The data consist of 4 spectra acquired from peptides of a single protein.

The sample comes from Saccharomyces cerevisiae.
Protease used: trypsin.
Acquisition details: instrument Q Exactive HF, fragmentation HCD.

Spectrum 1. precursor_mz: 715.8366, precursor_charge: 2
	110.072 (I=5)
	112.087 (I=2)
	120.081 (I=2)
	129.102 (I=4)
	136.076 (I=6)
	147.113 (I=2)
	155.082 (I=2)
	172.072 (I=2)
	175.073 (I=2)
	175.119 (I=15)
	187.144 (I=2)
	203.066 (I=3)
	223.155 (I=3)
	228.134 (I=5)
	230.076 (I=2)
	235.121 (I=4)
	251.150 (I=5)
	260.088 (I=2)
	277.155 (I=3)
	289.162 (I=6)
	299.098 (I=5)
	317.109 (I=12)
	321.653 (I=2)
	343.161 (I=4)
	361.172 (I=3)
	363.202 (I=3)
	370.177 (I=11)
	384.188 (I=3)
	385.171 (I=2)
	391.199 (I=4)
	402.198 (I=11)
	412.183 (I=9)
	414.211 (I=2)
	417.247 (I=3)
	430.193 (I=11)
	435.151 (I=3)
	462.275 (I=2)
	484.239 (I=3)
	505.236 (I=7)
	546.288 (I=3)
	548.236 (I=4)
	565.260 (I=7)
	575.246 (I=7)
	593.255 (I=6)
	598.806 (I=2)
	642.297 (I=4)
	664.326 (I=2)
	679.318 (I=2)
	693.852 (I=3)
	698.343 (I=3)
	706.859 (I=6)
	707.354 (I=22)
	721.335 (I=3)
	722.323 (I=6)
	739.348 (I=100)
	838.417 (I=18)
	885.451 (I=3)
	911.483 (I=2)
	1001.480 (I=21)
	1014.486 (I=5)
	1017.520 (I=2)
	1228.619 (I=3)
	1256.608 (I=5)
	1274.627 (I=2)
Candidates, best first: {"SDGGLYVPHSENR": "confident, 99%"}
Fragment matches:
	110.072 (I=5) = immonium H
	112.087 (I=2) = immonium R-NH3
	120.081 (I=2) = ?
	129.102 (I=4) = ?
	136.076 (I=6) = immonium Y
	147.113 (I=2) = ?
	155.082 (I=2) = ?
	172.072 (I=2) = ?
	175.073 (I=2) = a2
	175.119 (I=15) = y1
	187.144 (I=2) = ?
	203.066 (I=3) = b2
	223.155 (I=3) = ?
	228.134 (I=5) = internal GGL
	230.076 (I=2) = internal DGG
	235.121 (I=4) = internal PH
	251.150 (I=5) = ?
	260.088 (I=2) = b3
	277.155 (I=3) = internal LY
	289.162 (I=6) = y2
	299.098 (I=5) = b4-H2O
	317.109 (I=12) = b4
	321.653 (I=2) = ?
	343.161 (I=4) = internal DGGL
	361.172 (I=3) = y6-H2O++
	363.202 (I=3) = ?
	370.177 (I=11) = y6++
	384.188 (I=3) = ?
	385.171 (I=2) = ?
	391.199 (I=4) = internal GGLY
	402.198 (I=11) = a5
	412.183 (I=9) = b5-H2O
	414.211 (I=2) = ?
	417.247 (I=3) = ?
	430.193 (I=11) = b5
	435.151 (I=3) = ?
	462.275 (I=2) = ?
	484.239 (I=3) = ?
	505.236 (I=7) = y4
	546.288 (I=3) = ?
	548.236 (I=4) = ?
	565.260 (I=7) = a6
	575.246 (I=7) = b6-H2O
	593.255 (I=6) = b6
	598.806 (I=2) = ?
	642.297 (I=4) = y5
	664.326 (I=2) = ?
	679.318 (I=2) = ?
	693.852 (I=3) = ?
	698.343 (I=3) = ?
	706.859 (I=6) = ?
	707.354 (I=22) = ?
	721.335 (I=3) = y6-H2O
	722.323 (I=6) = y6-NH3
	739.348 (I=100) = y6
	838.417 (I=18) = y7
	885.451 (I=3) = ?
	911.483 (I=2) = ?
	1001.480 (I=21) = y8
	1014.486 (I=5) = ?
	1017.520 (I=2) = ?
	1228.619 (I=3) = ?
	1256.608 (I=5) = ?
	1274.627 (I=2) = ?

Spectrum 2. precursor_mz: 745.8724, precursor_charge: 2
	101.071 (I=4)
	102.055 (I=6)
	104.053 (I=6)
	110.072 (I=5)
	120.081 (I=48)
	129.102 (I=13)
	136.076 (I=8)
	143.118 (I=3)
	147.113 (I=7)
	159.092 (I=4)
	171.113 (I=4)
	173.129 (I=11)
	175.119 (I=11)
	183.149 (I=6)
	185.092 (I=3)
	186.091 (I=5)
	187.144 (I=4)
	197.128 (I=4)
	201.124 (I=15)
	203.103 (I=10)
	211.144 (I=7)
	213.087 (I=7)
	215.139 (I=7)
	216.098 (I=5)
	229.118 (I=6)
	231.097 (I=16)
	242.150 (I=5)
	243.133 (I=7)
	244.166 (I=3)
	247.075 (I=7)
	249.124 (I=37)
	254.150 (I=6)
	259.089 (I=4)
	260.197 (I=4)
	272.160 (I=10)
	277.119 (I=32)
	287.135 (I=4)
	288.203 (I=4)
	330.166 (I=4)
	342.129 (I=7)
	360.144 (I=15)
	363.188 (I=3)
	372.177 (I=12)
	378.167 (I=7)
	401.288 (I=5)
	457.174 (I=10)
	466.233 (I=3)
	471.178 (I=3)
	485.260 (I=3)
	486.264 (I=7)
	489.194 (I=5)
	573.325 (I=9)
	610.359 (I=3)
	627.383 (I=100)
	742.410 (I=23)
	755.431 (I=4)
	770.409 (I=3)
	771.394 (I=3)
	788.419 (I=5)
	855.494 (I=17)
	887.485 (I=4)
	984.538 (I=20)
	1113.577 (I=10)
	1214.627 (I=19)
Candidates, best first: {"FETEEIDPELLR": "confident, 99%"}
Fragment matches:
	101.071 (I=4) = ?
	102.055 (I=6) = immonium E
	104.053 (I=6) = ?
	110.072 (I=5) = ?
	120.081 (I=48) = immonium F
	129.102 (I=13) = ?
	136.076 (I=8) = ?
	143.118 (I=3) = ?
	147.113 (I=7) = ?
	159.092 (I=4) = ?
	171.113 (I=4) = ?
	173.129 (I=11) = ?
	175.119 (I=11) = y1
	183.149 (I=6) = ?
	185.092 (I=3) = internal DP-CO
	186.091 (I=5) = ?
	187.144 (I=4) = ?
	197.128 (I=4) = ?
	201.124 (I=15) = internal ID-CO
	203.103 (I=10) = internal ET-CO
	211.144 (I=7) = ?
	213.087 (I=7) = internal DP
	215.139 (I=7) = internal EI-CO
	216.098 (I=5) = ?
	229.118 (I=6) = internal ID
	231.097 (I=16) = internal ET
	242.150 (I=5) = ?
	243.133 (I=7) = internal EI
	244.166 (I=3) = ?
	247.075 (I=7) = ?
	249.124 (I=37) = a2
	254.150 (I=6) = ?
	259.089 (I=4) = ?
	260.197 (I=4) = ?
	272.160 (I=10) = ?
	277.119 (I=32) = b2
	287.135 (I=4) = ?
	288.203 (I=4) = y2
	330.166 (I=4) = ?
	342.129 (I=7) = internal DPE
	360.144 (I=15) = internal ETE
	363.188 (I=3) = ?
	372.177 (I=12) = internal EEI
	378.167 (I=7) = b3
	401.288 (I=5) = y3
	457.174 (I=10) = ?
	466.233 (I=3) = ?
	471.178 (I=3) = ?
	485.260 (I=3) = ?
	486.264 (I=7) = ?
	489.194 (I=5) = b4-H2O
	573.325 (I=9) = ?
	610.359 (I=3) = y5-NH3
	627.383 (I=100) = y5
	742.410 (I=23) = y6
	755.431 (I=4) = ?
	770.409 (I=3) = ?
	771.394 (I=3) = ?
	788.419 (I=5) = ?
	855.494 (I=17) = y7
	887.485 (I=4) = ?
	984.538 (I=20) = y8
	1113.577 (I=10) = y9
	1214.627 (I=19) = y10

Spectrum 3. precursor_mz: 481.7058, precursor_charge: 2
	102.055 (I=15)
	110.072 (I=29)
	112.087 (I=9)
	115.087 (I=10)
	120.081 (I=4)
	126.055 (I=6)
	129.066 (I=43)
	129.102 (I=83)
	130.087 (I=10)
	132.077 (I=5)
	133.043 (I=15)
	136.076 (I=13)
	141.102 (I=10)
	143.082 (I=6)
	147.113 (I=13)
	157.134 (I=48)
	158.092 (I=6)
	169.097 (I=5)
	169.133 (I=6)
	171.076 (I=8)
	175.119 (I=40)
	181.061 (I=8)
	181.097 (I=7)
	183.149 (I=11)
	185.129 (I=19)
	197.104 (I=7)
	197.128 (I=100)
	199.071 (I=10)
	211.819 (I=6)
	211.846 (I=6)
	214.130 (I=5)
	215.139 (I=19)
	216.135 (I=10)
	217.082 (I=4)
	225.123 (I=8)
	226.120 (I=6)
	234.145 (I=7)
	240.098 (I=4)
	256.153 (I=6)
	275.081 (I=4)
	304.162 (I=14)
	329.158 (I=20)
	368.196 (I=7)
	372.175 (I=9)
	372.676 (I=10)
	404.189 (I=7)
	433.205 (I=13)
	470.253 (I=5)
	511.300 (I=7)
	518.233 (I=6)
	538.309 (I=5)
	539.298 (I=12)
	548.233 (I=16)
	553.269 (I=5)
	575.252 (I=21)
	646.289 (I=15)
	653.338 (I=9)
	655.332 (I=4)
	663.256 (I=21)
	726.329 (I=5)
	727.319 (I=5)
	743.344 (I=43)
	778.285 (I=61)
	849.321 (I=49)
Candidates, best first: {"LADDDEER": "confident, 99%"}
Fragment matches:
	102.055 (I=15) = immonium E
	110.072 (I=29) = ?
	112.087 (I=9) = immonium R-NH3
	115.087 (I=10) = ?
	120.081 (I=4) = ?
	126.055 (I=6) = ?
	129.066 (I=43) = ?
	129.102 (I=83) = ?
	130.087 (I=10) = ?
	132.077 (I=5) = ?
	133.043 (I=15) = ?
	136.076 (I=13) = ?
	141.102 (I=10) = ?
	143.082 (I=6) = ?
	147.113 (I=13) = ?
	157.134 (I=48) = a2
	158.092 (I=6) = y1-NH3
	169.097 (I=5) = ?
	169.133 (I=6) = ?
	171.076 (I=8) = ?
	175.119 (I=40) = y1
	181.061 (I=8) = ?
	181.097 (I=7) = ?
	183.149 (I=11) = ?
	185.129 (I=19) = b2
	197.104 (I=7) = ?
	197.128 (I=100) = ?
	199.071 (I=10) = ?
	211.819 (I=6) = ?
	211.846 (I=6) = ?
	214.130 (I=5) = ?
	215.139 (I=19) = ?
	216.135 (I=10) = ?
	217.082 (I=4) = ?
	225.123 (I=8) = ?
	226.120 (I=6) = ?
	234.145 (I=7) = ?
	240.098 (I=4) = ?
	256.153 (I=6) = ?
	275.081 (I=4) = ?
	304.162 (I=14) = y2
	329.158 (I=20) = ?
	368.196 (I=7) = ?
	372.175 (I=9) = ?
	372.676 (I=10) = ?
	404.189 (I=7) = ?
	433.205 (I=13) = y3
	470.253 (I=5) = ?
	511.300 (I=7) = ?
	518.233 (I=6) = ?
	538.309 (I=5) = ?
	539.298 (I=12) = ?
	548.233 (I=16) = y4
	553.269 (I=5) = ?
	575.252 (I=21) = ?
	646.289 (I=15) = ?
	653.338 (I=9) = ?
	655.332 (I=4) = ?
	663.256 (I=21) = y5
	726.329 (I=5) = ?
	727.319 (I=5) = ?
	743.344 (I=43) = ?
	778.285 (I=61) = y6
	849.321 (I=49) = y7

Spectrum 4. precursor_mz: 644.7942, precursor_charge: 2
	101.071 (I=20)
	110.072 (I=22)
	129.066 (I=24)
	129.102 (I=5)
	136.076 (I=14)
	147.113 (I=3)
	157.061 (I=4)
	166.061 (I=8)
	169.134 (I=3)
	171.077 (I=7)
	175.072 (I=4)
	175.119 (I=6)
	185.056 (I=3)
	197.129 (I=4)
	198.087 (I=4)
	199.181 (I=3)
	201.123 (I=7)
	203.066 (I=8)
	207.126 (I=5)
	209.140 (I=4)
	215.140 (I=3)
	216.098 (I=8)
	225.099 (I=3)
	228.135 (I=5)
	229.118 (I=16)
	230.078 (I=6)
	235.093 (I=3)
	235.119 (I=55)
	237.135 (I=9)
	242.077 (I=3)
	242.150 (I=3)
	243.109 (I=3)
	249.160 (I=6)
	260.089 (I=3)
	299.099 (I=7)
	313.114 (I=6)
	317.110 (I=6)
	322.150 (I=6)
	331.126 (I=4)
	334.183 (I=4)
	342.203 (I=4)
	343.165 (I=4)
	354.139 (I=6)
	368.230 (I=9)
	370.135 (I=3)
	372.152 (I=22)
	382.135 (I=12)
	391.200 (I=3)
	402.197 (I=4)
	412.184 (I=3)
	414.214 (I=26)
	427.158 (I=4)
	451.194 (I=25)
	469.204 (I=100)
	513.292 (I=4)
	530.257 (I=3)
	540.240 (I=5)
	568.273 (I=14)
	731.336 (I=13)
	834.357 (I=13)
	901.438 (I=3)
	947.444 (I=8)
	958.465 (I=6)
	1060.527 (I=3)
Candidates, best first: {"GASDGGLYVPHSE": "confident, 99%"}
Fragment matches:
	101.071 (I=20) = a2
	110.072 (I=22) = immonium H
	129.066 (I=24) = b2
	129.102 (I=5) = ?
	136.076 (I=14) = immonium Y
	147.113 (I=3) = ?
	157.061 (I=4) = ?
	166.061 (I=8) = ?
	169.134 (I=3) = internal VP-CO
	171.077 (I=7) = ?
	175.072 (I=4) = internal SD-CO
	175.119 (I=6) = ?
	185.056 (I=3) = internal SD-H2O
	197.129 (I=4) = internal VP
	198.087 (I=4) = b3-H2O
	199.181 (I=3) = ?
	201.123 (I=7) = ?
	203.066 (I=8) = internal SD
	207.126 (I=5) = internal PH-CO
	209.140 (I=4) = ?
	215.140 (I=3) = ?
	216.098 (I=8) = b3
	225.099 (I=3) = internal HS
	228.135 (I=5) = internal GGL
	229.118 (I=16) = ?
	230.078 (I=6) = internal DGG
	235.093 (I=3) = y2
	235.119 (I=55) = internal PH
	237.135 (I=9) = ?
	242.077 (I=3) = internal SDG-H2O
	242.150 (I=3) = ?
	243.109 (I=3) = ?
	249.160 (I=6) = ?
	260.089 (I=3) = internal SDG
	299.099 (I=7) = ?
	313.114 (I=6) = b4-H2O
	317.110 (I=6) = internal SDGG
	322.150 (I=6) = internal PHS
	331.126 (I=4) = b4
	334.183 (I=4) = ?
	342.203 (I=4) = ?
	343.165 (I=4) = ?
	354.139 (I=6) = y3-H2O
	368.230 (I=9) = ?
	370.135 (I=3) = b5-H2O
	372.152 (I=22) = y3
	382.135 (I=12) = ?
	391.200 (I=3) = internal GGLY
	402.197 (I=4) = ?
	412.184 (I=3) = ?
	414.214 (I=26) = ?
	427.158 (I=4) = b6-H2O
	451.194 (I=25) = y4-H2O
	469.204 (I=100) = y4
	513.292 (I=4) = ?
	530.257 (I=3) = ?
	540.240 (I=5) = b7-H2O
	568.273 (I=14) = y5
	731.336 (I=13) = y6
	834.357 (I=13) = ?
	901.438 (I=3) = y8
	947.444 (I=8) = ?
	958.465 (I=6) = y9
	1060.527 (I=3) = ?

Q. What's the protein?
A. Large ribosomal subunit protein uL18 (RPL5, P26321).

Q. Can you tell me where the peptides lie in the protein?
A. GASDGGLYVPHSE (165-177), SDGGLYVPHSENR (167-179), FETEEIDPELLR (185-196), LADDDEER (211-218).

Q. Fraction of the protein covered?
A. 35 of 297 residues; coverage 12%.